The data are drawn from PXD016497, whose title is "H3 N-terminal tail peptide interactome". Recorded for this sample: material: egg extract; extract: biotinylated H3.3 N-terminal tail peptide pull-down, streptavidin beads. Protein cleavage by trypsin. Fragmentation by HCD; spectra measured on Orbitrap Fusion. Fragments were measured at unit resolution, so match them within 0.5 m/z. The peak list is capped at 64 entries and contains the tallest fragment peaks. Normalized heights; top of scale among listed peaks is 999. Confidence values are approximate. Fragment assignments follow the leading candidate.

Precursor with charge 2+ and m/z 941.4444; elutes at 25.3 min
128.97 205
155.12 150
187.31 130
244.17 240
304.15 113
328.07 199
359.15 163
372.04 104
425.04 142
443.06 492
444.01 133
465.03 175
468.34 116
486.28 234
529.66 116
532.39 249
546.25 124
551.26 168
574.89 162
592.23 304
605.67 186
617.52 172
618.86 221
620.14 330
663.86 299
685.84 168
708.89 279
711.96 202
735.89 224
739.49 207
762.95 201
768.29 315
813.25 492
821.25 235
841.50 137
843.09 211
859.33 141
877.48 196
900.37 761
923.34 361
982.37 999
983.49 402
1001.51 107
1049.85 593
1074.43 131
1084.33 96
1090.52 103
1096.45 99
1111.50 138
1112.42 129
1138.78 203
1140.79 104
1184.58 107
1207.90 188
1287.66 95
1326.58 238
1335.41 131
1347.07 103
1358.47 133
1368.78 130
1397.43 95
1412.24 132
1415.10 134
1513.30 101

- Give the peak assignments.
  - 128.97: y1-18
- 244.17: y2
- 328.07: b3
- 372.04: y3
- 425.04: b4-18
- 443.06: b4
- 444.01: b4 isotope
- 486.28: y4
- 620.14: y11(2+)
- 663.86: y12(2+)
- 768.29: y7-18
- 900.37: b8
- 982.37: y9
- 983.49: y9 isotope
- 1096.45: b10
- 1111.50: y10
- 1326.58: y12

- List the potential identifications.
  (pyro)-QESDLSKEPVGQDNQPK
Est. probability: 0.99

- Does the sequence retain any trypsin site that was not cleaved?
  1 missed, following K7.

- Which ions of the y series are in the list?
  y2, y3, y4, y9, y10, y11 and y12.

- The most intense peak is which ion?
  The peak at m/z 982.37 is the ion y9, which here means the last 9 residues (PVGQDNQPK), charge 1+.

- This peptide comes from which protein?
  Adaptin ear-binding coat-associated protein 1 (necap1.S, A0A8J0TDM4), residues 136 to 152; it is shared, with other genes numbering 3.